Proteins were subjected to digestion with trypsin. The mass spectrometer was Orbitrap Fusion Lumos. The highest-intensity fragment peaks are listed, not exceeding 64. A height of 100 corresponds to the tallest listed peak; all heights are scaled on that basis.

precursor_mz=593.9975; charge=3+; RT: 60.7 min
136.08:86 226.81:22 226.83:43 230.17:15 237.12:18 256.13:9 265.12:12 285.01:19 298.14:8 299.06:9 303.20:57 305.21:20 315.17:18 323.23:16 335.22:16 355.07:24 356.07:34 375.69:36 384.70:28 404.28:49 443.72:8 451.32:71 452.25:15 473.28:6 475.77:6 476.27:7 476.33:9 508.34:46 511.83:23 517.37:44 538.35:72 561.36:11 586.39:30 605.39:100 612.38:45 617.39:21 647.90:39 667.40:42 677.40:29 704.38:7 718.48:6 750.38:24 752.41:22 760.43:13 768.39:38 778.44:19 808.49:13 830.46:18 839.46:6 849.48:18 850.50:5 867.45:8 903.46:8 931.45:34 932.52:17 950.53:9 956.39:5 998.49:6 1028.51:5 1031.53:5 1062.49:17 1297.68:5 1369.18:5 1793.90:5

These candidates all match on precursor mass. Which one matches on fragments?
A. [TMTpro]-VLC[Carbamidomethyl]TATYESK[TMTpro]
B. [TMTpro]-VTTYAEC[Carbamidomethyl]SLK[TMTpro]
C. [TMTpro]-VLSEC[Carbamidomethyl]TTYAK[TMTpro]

[TMTpro]-VLC[Carbamidomethyl]TATYESK[TMTpro], candidate A.

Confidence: 0.99
Labelled peaks: 136.08 Y immonium, 305.21 tag ion, 404.28 b1, 451.32 y1, 517.37 b2, 538.35 y2, 667.40 y3, 677.40 b3, 760.43 b4-H2O, 778.44 b4, 830.46 y4, 849.48 b5, 932.52 b6-H2O, 950.53 b6